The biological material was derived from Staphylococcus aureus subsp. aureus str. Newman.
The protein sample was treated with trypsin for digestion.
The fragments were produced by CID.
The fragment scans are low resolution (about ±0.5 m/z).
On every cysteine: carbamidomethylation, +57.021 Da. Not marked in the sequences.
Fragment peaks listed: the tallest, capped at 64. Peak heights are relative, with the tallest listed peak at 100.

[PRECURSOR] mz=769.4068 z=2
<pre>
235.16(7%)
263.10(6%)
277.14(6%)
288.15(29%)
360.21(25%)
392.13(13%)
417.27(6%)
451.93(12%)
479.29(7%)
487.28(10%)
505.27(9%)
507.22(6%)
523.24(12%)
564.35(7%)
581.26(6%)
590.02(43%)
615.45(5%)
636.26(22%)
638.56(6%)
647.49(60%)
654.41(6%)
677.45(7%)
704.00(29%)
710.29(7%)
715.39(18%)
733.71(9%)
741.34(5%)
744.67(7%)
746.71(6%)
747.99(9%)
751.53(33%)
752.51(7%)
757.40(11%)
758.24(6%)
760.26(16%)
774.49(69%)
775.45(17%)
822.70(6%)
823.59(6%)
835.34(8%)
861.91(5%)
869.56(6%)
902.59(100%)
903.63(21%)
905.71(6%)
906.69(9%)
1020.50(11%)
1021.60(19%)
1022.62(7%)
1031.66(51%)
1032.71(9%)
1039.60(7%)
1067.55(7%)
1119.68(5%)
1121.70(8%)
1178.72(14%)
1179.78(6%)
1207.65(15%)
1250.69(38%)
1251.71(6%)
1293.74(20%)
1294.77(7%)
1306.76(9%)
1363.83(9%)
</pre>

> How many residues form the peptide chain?
12 residues long.

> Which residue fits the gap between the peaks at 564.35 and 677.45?
That is a gap of 113.10, so it matches leucine or isoleucine (L/I) (residue mass 113.08).

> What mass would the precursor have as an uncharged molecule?
1536.799 Da, which is the difference m/z − 1.00728 multiplied by 2.

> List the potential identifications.
MLDFEKPLFEIR
Reliability: almost certain

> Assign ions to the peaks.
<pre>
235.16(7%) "none"
263.10(6%) "none"
277.14(6%) "none"
288.15(29%) "y2"
360.21(25%) "b3"
392.13(13%) "none"
417.27(6%) "y3"
451.93(12%) "y7++"
479.29(7%) "a4"
487.28(10%) "none"
505.27(9%) "none"
507.22(6%) "b4"
523.24(12%) "none"
564.35(7%) "y4"
581.26(6%) "none"
590.02(43%) "y9++"
615.45(5%) "none"
636.26(22%) "b5"
638.56(6%) "none"
647.49(60%) "y10++"
654.41(6%) "none"
677.45(7%) "y5"
704.00(29%) "y11++"
710.29(7%) "none"
715.39(18%) "none"
733.71(9%) "none"
741.34(5%) "none"
744.67(7%) "none"
746.71(6%) "none"
747.99(9%) "none"
751.53(33%) "none"
752.51(7%) "none"
757.40(11%) "y6-NH3"
758.24(6%) "y6-NH3 isotope"
760.26(16%) "parent-H2O++"
774.49(69%) "y6"
775.45(17%) "y6 isotope"
822.70(6%) "none"
823.59(6%) "none"
835.34(8%) "none"
861.91(5%) "none"
869.56(6%) "none"
902.59(100%) "y7"
903.63(21%) "y7 isotope"
905.71(6%) "none"
906.69(9%) "none"
1020.50(11%) "none"
1021.60(19%) "none"
1022.62(7%) "none"
1031.66(51%) "y8"
1032.71(9%) "y8 isotope"
1039.60(7%) "none"
1067.55(7%) "none"
1119.68(5%) "none"
1121.70(8%) "b9"
1178.72(14%) "y9"
1179.78(6%) "y9 isotope"
1207.65(15%) "none"
1250.69(38%) "b10"
1251.71(6%) "b10 isotope"
1293.74(20%) "y10"
1294.77(7%) "y10 isotope"
1306.76(9%) "none"
1363.83(9%) "b11"
</pre>

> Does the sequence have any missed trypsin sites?
No, none.

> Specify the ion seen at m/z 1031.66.
For m/z 1031.66, the assignment is y8: the last 8 residues (EKPLFEIR), charge 1+.